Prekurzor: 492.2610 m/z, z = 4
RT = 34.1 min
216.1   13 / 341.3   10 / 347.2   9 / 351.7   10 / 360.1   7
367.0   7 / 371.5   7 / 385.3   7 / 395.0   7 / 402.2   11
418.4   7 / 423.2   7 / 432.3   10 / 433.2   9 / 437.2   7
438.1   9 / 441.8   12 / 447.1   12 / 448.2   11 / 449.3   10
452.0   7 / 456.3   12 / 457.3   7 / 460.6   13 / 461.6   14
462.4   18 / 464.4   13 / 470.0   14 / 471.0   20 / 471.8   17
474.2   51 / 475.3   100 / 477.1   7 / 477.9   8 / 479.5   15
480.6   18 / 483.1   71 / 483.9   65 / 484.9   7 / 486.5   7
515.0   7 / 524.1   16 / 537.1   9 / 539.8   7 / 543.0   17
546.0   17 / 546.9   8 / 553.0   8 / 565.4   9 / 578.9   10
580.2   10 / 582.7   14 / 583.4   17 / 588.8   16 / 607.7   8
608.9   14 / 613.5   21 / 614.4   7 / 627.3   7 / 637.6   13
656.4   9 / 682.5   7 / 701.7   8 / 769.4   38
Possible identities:
* SDKPHQNLAIIGHVDHGK (99%)
Chemical formula: C85H136N28O26
Calculated monoisotopic mass: 1965.0181 Da
Mass error: -1.6 ppm
Cleavages seen: 7 of 17
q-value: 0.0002
Ion assignments:
- 341.3: y(3)
- 456.3: y(4)
- 524.1: y(10)(2+)
- 580.2: y(11)(2+)
- 637.6: y(12)(2+)
- 565.4: b(5)
- 553.0: b(10)(2+)
- 347.2: b(6)(2+) or y(6)(2+)

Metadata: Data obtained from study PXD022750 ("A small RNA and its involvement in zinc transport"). Organism of origin: Haloferax volcanii. Sample details: strain: H66; genotype: wild type; material: cells; extract: cytosolic fraction; medium: Hv-Ca medium with uracil; time: exponential phase (OD650 0.6-0.74). Protein digestion was performed with trypsin. Note that the data were acquired on LTQ Orbitrap Velos with CID fragmentation. Fragment tolerance: 0.5 m/z.